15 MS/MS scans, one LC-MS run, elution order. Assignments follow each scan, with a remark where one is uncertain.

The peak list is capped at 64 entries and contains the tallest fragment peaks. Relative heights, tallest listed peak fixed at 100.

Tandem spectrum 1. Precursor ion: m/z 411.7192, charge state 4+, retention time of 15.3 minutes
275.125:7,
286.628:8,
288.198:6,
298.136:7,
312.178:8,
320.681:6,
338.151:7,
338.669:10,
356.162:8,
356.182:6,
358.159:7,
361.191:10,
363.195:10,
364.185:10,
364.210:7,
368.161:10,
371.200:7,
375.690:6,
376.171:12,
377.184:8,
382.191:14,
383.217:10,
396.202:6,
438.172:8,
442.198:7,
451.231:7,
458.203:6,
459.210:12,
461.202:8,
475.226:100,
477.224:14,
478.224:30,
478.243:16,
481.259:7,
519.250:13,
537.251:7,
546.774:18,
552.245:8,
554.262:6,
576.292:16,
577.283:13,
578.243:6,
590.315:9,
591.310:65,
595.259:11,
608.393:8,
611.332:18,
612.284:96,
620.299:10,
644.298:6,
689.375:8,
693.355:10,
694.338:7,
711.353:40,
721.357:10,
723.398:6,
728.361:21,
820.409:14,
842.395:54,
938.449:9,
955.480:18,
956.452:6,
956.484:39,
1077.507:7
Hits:
1. LVTTHHLMVHGNER (90%)
Annotation: 275.125 (int(HH)), 298.136 (y5-NH3(2+)), 356.182 (y6(2+)), 376.171 (int(THH)), 382.191 (int(HLM)), 438.172 (int(HGNE)), 458.203 (y4-NH3), 475.226 (y4), 477.224 (int(TTHH)), 478.243 (y8(2+)), 481.259 (int(HLMV)), 519.250 (int(HHLM)), 546.774 (y9(2+)), 595.259 (y5-NH3), 612.284 (y5), 689.375 (b6), 711.353 (y6), 842.395 (y7), 938.449 (y8-NH3), 955.480 (y8)

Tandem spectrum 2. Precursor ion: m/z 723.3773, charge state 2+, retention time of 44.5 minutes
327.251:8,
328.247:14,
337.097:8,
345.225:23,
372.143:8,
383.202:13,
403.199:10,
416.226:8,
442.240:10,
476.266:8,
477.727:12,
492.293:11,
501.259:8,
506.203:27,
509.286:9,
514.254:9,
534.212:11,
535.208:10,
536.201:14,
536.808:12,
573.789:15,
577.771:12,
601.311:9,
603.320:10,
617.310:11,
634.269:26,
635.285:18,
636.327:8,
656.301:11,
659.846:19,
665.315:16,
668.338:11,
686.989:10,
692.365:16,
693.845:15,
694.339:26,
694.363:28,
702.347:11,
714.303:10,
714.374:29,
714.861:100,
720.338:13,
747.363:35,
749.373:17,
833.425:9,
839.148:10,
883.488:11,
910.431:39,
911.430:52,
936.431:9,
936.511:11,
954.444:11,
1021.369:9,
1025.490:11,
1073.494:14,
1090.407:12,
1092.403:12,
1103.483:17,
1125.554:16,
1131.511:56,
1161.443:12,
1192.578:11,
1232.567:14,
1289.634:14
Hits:
1. RPEELEAEAVFR (75%)
2. other (25%)
Annotation: 383.202 (b3), 477.727 (b8(2+)), 492.293 (y4), 603.320 (y5-H2O), 636.327 (b11(2+)), 692.365 (y6), 714.374 (p-H2O(2+)), 714.861 (p-NH3(2+)), 936.431 (b8-H2O), 954.444 (b8), 1025.490 (b9), 1192.578 (y10), 1289.634 (y11)

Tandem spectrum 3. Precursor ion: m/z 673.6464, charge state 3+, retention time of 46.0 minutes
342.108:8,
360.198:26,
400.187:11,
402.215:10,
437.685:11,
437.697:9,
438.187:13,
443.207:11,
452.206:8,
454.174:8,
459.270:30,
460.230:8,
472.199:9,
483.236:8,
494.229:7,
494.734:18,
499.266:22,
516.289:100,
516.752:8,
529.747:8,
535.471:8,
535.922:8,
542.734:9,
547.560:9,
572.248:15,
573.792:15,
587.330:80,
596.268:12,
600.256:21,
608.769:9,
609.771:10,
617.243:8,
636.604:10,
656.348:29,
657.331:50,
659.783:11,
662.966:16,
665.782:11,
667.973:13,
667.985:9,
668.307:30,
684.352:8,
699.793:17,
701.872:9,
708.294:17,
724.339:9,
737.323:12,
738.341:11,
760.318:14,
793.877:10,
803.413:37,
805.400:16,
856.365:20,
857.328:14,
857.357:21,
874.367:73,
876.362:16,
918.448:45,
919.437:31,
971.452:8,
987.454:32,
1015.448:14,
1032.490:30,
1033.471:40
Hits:
1. NGMASEGLNSSLC(pam)SPGHER via the M+2 peak (15%)
2. DSSDDWEIPDGQITVGQR via the M+1 peak (5%)
3. N(deam)GMASEGLNSSLC(pam)SPGHER via the M+1 peak (5%)
4. other (75%)
Annotation for the first candidate: 760.318 (b8), 856.365 (y7), 857.357 (b17(2+)), 874.367 (b9)

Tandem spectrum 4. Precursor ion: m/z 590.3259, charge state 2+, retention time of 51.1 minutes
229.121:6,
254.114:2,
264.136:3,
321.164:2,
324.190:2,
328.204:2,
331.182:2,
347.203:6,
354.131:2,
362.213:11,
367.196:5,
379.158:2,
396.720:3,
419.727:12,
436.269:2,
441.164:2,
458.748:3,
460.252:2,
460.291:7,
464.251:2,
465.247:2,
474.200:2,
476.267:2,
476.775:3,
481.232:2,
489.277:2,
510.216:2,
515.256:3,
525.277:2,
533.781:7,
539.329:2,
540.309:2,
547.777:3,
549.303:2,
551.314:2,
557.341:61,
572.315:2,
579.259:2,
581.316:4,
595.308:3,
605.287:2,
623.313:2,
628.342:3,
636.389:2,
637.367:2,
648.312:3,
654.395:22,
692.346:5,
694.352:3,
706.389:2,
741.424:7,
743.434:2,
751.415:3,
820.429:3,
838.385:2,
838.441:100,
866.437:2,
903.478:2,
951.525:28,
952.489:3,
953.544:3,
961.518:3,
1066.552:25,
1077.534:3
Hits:
1. LDID(-h2o)SPPITAR (60%)
2. LDIDS(-h2o)PPITAR (30%)
Annotation for the first candidate: 229.121 (b2), 324.190 (b3-H2O), 347.203 (y3), 362.213 (y7-H2O(2+)), 419.727 (y8(2+)), 460.291 (y4), 476.267 (y9(2+)), 533.781 (y10(2+)), 539.329 (y5-H2O), 540.309 (y5-NH3), 557.341 (y5), 581.316 (p-H2O(2+)), 605.287 (b6-H2O), 636.389 (y6-H2O), 637.367 (y6-NH3), 654.395 (y6), 741.424 (y7), 820.429 (y8-H2O), 838.441 (y8), 951.525 (y9), 1066.552 (y10)

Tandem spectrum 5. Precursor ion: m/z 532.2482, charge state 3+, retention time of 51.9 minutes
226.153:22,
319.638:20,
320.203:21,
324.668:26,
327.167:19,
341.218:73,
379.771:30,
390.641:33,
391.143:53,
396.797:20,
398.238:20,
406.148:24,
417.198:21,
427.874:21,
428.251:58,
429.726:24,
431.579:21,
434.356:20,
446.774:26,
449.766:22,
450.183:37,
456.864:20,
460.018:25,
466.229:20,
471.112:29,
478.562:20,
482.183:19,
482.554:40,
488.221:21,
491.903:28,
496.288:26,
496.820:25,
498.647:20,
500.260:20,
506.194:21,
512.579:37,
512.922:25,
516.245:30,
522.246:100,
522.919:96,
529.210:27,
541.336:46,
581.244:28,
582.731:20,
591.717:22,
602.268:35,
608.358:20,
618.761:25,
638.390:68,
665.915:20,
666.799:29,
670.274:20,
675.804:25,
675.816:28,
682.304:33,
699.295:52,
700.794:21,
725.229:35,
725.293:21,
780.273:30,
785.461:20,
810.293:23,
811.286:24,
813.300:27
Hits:
1. SKESVPEFPLSPPK and an iron(III) ion in place of three protons (+52.911 Da), position not fixed by the fragments (40%)
2. other (60%)
Annotation: 341.218 (y3), 428.251 (y4), 541.336 (y5), 618.761 (b11-H2O(2+)), 638.390 (y6), 785.461 (y7), 810.293 (b7)

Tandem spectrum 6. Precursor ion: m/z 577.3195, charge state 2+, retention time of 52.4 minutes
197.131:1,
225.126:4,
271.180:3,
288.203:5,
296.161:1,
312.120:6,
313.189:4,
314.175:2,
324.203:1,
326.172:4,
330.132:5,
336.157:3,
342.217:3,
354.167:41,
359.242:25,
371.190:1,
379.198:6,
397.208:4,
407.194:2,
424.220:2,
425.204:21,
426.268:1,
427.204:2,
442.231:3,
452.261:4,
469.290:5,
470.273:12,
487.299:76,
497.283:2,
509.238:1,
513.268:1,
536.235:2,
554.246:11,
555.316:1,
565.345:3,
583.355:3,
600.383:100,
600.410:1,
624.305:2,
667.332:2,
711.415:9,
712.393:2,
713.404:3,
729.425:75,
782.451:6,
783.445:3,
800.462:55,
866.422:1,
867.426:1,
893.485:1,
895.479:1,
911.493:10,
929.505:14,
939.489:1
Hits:
1. (pyro)-EIEAEIQALR (75%)
2. other (25%)
Annotation: 197.131 (a2), 225.126 (b2), 271.180 (y2-NH3), 288.203 (y2), 312.120 (int(EAE-H2O)), 313.189 (int(IQA)), 326.172 (a3), 330.132 (int(EAE)), 336.157 (b3-H2O), 342.217 (y3-NH3), 354.167 (b3), 359.242 (y3), 371.190 (int(EIQ)), 397.208 (a4), 407.194 (b4-H2O), 425.204 (b4), 426.268 (int(IQAL)), 442.231 (int(AEIQ)), 469.290 (y4-H2O), 470.273 (y4-NH3), 487.299 (y4), 536.235 (b5-H2O), 554.246 (b5), 583.355 (y5-NH3), 600.383 (y5), 667.332 (b6), 711.415 (y6-H2O), 712.393 (y6-NH3), 729.425 (y6), 782.451 (y7-H2O), 800.462 (y7), 866.422 (b8), 911.493 (y8-H2O), 929.505 (y8)

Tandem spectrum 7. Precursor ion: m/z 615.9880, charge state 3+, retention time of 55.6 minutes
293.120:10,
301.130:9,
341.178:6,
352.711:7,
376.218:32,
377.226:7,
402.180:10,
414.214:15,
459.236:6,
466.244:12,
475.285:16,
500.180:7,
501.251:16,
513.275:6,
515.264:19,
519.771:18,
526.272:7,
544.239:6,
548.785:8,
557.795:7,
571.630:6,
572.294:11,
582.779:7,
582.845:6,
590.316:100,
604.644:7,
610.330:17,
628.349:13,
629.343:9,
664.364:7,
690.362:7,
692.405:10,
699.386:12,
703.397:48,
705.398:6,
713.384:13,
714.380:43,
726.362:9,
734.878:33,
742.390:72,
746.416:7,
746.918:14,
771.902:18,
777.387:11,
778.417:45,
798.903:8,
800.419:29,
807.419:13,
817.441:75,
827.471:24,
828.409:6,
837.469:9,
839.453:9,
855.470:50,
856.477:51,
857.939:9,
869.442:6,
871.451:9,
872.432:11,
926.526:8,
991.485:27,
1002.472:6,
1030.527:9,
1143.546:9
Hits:
1. IYHTLNLC(pam)NIDVTQK (99%)
Annotation: 301.130 (int(YH)), 376.218 (y3), 402.180 (int(YHT)), 414.214 (b3), 466.244 (int(HTLN)), 475.285 (y4), 515.264 (b4), 572.294 (b9(2+)), 590.316 (y5), 610.330 (b5-H2O), 628.349 (b5), 703.397 (y6), 742.390 (b6), 777.387 (b13-H2O(2+)), 800.419 (y7-NH3), 817.441 (y7), 837.469 (b7-H2O), 855.470 (b7), 856.477 (b7 iso1), 857.939 (y14-H2O(2+)), 991.485 (y8), 1143.546 (b9)

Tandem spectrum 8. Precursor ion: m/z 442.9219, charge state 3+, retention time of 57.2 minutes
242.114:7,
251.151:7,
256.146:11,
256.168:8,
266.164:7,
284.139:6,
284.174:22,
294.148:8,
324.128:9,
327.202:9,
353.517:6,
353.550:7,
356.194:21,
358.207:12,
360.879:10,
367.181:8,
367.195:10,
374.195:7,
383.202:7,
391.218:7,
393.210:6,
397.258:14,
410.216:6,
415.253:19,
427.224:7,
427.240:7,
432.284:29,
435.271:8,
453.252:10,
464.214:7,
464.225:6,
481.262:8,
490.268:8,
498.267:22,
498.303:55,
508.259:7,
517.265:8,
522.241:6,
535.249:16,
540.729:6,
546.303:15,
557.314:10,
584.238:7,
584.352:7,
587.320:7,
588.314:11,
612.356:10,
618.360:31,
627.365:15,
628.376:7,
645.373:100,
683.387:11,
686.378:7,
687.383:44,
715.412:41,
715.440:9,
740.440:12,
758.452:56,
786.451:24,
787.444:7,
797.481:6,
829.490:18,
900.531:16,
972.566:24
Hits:
1. NQIAAALFTIHK (99%)
Annotation: 251.151 (int(IH)), 256.168 (int(IAA)), 284.174 (y2), 327.202 (int(IAAA)), 356.194 (b3), 397.258 (y3), 415.253 (y7(2+)), 427.224 (b4), 498.267 (b5), 498.303 (y4), 627.365 (y5-H2O), 645.373 (y5), 740.440 (y6-H2O), 758.452 (y6), 829.490 (y7), 900.531 (y8)

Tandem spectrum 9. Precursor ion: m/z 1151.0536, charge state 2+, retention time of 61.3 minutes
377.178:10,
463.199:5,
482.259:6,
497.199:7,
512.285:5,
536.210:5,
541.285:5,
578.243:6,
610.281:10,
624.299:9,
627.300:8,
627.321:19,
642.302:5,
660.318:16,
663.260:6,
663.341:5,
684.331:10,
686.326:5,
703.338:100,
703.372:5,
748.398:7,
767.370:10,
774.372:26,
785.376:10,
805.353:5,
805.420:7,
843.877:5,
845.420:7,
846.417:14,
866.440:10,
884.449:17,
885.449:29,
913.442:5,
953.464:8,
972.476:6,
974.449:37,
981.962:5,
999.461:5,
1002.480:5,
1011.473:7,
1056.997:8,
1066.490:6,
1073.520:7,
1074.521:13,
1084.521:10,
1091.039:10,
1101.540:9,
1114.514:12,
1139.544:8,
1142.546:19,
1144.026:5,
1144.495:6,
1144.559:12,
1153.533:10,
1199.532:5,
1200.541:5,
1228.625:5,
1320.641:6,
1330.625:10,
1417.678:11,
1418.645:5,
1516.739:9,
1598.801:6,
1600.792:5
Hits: none found

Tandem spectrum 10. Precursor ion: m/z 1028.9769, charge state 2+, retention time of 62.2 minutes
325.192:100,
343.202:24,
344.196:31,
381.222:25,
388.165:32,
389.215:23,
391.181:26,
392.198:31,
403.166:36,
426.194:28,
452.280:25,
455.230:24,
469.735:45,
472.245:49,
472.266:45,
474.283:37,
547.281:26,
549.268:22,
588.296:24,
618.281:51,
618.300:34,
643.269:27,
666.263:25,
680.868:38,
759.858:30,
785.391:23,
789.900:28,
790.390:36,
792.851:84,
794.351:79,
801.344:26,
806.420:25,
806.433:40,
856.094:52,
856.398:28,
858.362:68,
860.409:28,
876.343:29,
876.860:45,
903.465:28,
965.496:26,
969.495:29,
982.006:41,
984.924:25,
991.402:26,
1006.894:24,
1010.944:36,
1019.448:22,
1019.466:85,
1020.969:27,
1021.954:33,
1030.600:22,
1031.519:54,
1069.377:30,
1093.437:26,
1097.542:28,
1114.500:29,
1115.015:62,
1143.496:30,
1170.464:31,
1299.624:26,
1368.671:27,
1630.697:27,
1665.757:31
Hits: no reliable match

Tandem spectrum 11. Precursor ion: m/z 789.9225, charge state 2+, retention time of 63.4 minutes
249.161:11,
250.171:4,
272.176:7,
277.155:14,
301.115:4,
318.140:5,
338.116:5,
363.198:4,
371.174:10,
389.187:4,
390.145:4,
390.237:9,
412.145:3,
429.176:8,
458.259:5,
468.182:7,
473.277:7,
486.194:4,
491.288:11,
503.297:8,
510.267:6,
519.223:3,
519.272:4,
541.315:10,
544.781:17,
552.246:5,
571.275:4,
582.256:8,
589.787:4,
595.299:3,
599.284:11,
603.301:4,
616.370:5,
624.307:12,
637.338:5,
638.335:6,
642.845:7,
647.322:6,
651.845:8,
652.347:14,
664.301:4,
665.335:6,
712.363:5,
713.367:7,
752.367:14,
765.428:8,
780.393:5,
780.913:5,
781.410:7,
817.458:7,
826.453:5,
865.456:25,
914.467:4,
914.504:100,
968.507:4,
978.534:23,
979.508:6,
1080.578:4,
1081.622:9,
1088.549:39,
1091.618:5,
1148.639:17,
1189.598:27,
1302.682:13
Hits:
1. YILTC(pam)PSNLGTGLR (99%)
Annotation: 249.161 (a2), 277.155 (b2), 371.174 (int(LTC(pam)-H2O)), 389.187 (int(LTC(pam))), 390.237 (b3), 473.277 (b4-H2O), 491.288 (b4), 503.297 (y5), 544.781 (y10(2+)), 595.299 (y11(2+)), 616.370 (y6), 637.338 (a5), 642.845 (y12-H2O(2+)), 647.322 (b5-H2O), 651.845 (y12(2+)), 665.335 (b5), 780.913 (p-H2O(2+)), 781.410 (p-NH3(2+)), 817.458 (y8), 914.504 (y9), 1088.549 (y10), 1189.598 (y11), 1302.682 (y12)

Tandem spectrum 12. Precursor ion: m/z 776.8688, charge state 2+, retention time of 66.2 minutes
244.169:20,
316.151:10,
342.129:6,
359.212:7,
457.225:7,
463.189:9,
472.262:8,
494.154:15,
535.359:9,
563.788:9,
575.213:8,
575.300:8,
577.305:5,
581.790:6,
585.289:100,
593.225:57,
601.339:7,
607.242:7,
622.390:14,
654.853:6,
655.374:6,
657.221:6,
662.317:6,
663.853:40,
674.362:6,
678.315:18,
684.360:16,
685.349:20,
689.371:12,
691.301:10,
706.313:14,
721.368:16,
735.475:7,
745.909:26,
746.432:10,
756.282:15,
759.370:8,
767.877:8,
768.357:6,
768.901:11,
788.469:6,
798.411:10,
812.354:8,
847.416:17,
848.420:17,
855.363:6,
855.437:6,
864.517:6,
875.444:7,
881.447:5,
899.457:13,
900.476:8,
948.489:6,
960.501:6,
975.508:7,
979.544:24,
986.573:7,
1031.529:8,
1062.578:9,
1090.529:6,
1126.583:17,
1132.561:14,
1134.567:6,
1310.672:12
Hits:
1. VLC(triox)GGDIYVPEDPK (35%)
2. other (65%)
Annotation: 244.169 (y2), 342.129 (int(PED)), 575.213 (b6-H2O), 585.289 (y5), 593.225 (b6), 678.315 (a7), 684.360 (y6), 706.313 (b7), 768.357 (p-NH3(2+)), 847.416 (y7), 848.420 (y7 iso1), 960.501 (y8), 1132.561 (y10)

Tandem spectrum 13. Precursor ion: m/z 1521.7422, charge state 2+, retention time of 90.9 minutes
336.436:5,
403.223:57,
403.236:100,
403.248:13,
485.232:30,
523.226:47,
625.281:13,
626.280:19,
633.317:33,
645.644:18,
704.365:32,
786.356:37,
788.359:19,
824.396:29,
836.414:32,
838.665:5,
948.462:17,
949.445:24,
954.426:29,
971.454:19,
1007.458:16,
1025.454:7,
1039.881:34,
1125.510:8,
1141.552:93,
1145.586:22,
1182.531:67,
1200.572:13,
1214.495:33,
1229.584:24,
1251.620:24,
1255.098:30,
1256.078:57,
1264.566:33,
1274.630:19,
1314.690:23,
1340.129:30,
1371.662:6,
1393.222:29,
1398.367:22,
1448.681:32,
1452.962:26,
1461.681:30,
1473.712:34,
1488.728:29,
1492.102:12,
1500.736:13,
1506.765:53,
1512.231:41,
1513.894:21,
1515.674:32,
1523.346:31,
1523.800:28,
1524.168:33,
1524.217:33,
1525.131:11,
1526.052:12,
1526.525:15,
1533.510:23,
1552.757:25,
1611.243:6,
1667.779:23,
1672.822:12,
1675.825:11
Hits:
1. QQVEGTAQEAVSAAGAAAQQ(deam)VVDQATEAGQK (85%)
2. other (15%)
Annotation: 403.236 (y4), 485.232 (b4), 626.280 (b6-NH3), 633.317 (y6), 704.365 (y7), 824.396 (b8-H2O), 954.426 (b9-NH3), 971.454 (b9), 1025.454 (b10-NH3), 1141.552 (b11), 1145.586 (y11), 1200.572 (y25(2+)), 1274.630 (y12), 1448.681 (y30-H2O(2+)), 1473.712 (y14), 1672.822 (y17)

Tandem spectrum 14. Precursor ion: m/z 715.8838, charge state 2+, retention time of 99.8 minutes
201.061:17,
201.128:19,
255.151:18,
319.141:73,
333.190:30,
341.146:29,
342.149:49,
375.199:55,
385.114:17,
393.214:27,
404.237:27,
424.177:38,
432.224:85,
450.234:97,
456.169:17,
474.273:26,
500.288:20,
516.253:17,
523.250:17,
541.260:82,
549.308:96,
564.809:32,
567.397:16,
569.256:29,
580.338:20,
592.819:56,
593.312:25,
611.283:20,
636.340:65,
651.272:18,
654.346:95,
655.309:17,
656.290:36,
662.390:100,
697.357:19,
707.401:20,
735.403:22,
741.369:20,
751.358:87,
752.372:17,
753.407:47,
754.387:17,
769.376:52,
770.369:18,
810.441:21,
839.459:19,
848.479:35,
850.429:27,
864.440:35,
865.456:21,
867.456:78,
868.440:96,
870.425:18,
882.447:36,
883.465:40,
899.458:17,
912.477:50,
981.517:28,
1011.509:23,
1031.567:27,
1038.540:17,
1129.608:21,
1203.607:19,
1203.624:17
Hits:
1. DIPDGATVLVGGFGL (90%)
Annotation: 319.141 (int(GGFG)), 341.146 (int(PDGA)), 393.214 (y4), 450.234 (y5), 541.260 (a6), 549.308 (y6), 569.256 (b6), 662.390 (y7), 751.358 (b8-H2O), 769.376 (b8), 864.440 (b9-H2O), 882.447 (b9), 981.517 (b10), 1038.540 (b11)

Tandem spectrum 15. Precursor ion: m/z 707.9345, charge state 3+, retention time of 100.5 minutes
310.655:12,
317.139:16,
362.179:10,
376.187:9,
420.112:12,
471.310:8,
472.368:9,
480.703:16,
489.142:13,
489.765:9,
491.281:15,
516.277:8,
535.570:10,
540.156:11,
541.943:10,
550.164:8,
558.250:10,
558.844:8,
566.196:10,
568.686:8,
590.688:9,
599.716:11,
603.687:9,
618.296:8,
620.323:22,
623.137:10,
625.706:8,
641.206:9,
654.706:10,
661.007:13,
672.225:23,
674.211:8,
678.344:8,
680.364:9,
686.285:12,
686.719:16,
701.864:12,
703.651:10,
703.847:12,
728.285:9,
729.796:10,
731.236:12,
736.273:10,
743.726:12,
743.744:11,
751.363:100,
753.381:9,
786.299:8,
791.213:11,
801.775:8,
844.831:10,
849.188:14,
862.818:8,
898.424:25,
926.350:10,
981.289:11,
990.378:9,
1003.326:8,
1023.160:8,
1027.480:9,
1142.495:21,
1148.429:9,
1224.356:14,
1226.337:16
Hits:
1. GSEYDDFLDEFMEAVSSK with an iron(III) ion in place of three protons (+52.911 Da) (unlocalised) (40%)
2. other (60%)
Annotation: 376.187 (y7(2+)), 491.281 (y5), 620.323 (y6), 751.363 (y7), 849.188 (b7-H2O), 898.424 (y8), 1027.480 (y9), 1142.495 (y10), 1224.356 (b10)

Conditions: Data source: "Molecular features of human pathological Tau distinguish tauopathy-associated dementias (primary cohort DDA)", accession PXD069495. The sample was obtained from Homo sapiens. Experimental condition: material: cerebral cortex; clinical group: chronic traumatic encephalopathy; extract: sarkosyl-insoluble fraction. Proteins were subjected to digestion with trypsin. MS/MS acquired on timsTOF Pro.